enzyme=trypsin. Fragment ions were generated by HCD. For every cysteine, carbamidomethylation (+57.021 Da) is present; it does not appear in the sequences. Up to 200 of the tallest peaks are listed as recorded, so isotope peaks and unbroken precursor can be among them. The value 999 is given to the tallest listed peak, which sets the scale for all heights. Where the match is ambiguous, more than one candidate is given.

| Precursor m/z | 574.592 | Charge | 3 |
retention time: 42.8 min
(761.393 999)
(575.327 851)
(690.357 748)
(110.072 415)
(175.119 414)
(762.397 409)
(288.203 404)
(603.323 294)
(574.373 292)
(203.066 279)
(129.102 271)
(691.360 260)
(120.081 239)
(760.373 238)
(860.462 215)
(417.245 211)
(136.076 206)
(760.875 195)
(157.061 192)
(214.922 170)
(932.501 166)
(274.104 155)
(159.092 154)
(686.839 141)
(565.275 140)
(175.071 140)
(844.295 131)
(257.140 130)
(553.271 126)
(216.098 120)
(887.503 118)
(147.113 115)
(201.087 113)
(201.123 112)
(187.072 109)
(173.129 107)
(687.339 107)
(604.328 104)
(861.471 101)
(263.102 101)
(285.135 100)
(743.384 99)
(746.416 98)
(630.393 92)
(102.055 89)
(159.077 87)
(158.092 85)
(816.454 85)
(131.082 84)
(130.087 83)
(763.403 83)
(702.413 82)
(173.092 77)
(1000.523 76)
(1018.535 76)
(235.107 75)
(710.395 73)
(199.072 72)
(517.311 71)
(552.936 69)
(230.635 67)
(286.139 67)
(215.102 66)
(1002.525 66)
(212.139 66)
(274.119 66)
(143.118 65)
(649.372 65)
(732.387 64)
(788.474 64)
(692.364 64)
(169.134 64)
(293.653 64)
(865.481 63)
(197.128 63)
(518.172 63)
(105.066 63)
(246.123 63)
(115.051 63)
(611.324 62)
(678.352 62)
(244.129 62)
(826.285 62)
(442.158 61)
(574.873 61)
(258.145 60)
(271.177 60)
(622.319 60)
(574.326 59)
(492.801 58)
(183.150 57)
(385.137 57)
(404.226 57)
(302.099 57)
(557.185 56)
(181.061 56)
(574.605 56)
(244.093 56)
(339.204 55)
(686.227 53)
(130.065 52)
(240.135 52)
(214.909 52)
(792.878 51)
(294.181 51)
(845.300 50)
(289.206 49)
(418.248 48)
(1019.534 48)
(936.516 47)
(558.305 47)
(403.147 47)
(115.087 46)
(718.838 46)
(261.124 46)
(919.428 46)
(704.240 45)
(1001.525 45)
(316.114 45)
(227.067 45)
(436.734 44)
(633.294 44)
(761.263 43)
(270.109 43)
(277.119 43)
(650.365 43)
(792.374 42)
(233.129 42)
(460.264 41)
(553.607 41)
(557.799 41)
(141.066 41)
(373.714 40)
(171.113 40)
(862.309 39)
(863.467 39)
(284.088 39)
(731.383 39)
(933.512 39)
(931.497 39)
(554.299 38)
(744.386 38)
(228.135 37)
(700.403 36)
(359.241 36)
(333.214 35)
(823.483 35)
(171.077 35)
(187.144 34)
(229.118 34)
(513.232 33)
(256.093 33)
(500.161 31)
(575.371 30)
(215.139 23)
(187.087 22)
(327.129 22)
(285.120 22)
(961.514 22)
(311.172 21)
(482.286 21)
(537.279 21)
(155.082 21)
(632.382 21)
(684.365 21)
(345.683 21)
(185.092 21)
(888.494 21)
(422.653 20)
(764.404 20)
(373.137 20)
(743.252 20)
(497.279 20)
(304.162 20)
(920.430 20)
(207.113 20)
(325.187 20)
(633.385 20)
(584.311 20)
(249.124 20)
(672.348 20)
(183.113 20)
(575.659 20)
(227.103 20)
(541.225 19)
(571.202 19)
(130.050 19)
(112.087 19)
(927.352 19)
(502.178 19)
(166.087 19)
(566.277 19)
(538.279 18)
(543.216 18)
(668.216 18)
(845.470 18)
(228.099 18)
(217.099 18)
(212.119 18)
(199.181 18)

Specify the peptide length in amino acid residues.
16 amino acid residues.

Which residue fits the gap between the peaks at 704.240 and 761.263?
A gap of 57.023 fits glycine (G), residue mass 57.021.

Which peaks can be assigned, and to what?
761.393: y_6
690.357: y_5
175.119: y_1
762.397: y_6+i
288.203: y_2
603.323: y_4
203.066: b_2
691.360: y_5+i
860.462: y_7
417.245: y_3
274.104: b_3
159.092: imm W
175.071: a_2
844.295: b_9-H2O
201.087: internal AE
201.123: internal TV
187.072: internal DA
173.129: internal TV-CO
604.328: y_4+i
861.471: y_7+i
743.384: y_6-H2O
102.055: imm E
159.077: internal GT
158.092: y_1-NH3
131.082: internal GT-CO
763.403: y_6+2i
173.092: internal AE-CO
1000.523: y_9-H2O
1018.535: y_9
274.119: internal SW
143.118: internal VA-CO
692.364: y_5+2i
293.653: y_4-NH3^2
518.172: b_5
246.123: internal SW-CO
258.145: internal GTV
271.177: y_2-NH3
385.137: b_4-H2O
302.099: internal EDG
557.185: b_6-H2O
244.093: internal GEG
686.227: b_7-H2O
240.135: internal GTV-H2O
845.300: b_9-H2O+i
289.206: y_2+i
418.248: y_3+i
1019.534: y_9+i
403.147: b_4
704.240: b_7
1001.525: y_9-H2O+i
316.114: internal DAE
761.263: b_8
141.066: internal GT-H2O
171.113: internal VA
862.309: b_9
284.088: internal EDG-H2O
744.386: y_6-H2O+i
256.093: b_3-H2O
500.161: b_5-H2O
961.514: y_8
345.683: y_5^2
764.404: y_6+3i
373.137: internal AEDG
743.252: b_8-H2O
672.348: y_5-H2O
183.113: internal TV-H2O
112.087: imm R-NH3

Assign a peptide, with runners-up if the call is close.
SDAEDGEGTVASWELR, firm

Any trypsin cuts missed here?
No missed cleavages.

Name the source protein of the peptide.
SWI/SNF-related matrix-associated actin-dependent regulator of chromatin subfamily D member 1 (SMARCD1, Q96GM5, Homo sapiens), residues 195 to 210.

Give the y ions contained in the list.
y1, y2, y3, y4, y5, y6, y7, y8 and y9.